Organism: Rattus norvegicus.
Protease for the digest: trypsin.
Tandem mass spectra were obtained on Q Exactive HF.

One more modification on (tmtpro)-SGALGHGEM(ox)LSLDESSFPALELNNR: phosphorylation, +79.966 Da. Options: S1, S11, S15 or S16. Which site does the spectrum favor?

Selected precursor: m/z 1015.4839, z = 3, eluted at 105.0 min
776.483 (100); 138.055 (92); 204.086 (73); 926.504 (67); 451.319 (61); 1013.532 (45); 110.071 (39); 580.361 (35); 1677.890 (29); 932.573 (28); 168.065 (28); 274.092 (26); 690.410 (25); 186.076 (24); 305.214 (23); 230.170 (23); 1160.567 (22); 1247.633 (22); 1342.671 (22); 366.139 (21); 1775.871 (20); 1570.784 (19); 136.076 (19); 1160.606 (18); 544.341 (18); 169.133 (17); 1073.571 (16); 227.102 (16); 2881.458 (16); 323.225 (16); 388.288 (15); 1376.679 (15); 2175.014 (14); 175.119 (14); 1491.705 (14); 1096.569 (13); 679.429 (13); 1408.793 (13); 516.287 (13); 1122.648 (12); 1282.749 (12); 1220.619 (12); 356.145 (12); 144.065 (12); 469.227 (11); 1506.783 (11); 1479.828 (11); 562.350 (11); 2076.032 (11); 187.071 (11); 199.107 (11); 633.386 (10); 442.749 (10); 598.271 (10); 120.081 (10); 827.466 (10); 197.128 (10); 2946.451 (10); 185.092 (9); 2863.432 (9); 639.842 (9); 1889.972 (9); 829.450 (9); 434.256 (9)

Localized to S11: (tmtpro)-SGALGHGEM(ox)LS(ph)LDESSFPALELNNR. Modification at S11 explains y11 at 1247.633, y12 at 1376.679 and y13 at 1491.705; modification at S15 does not. What is seen for y10 at 1160.606, y11 at 1247.633 and y12 at 1376.679 fits S11 and does not fit S16. When tested against b5 at 690.410, b8 at 1013.532 and b9 at 1160.567, the placement at S11 holds and the placement at S1 does not.

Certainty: secure, 98%
Fragment assignments: {"110.071": "imm. H", "120.081": "imm. F", "175.119": "y1", "305.214": "cleaved tag", "442.749": "b7++", "516.287": "y4", "633.386": "b4", "690.410": "b5", "827.466": "b6", "829.450": "y7", "926.504": "y8", "1013.532": "b8", "1073.571": "y9", "1096.569": "b9-CH4SO", "1160.567": "b9", "1160.606": "y10", "1247.633": "y11", "1342.671": "b11-H3PO4", "1376.679": "y12", "1491.705": "y13", "1570.784": "b13-H3PO4"}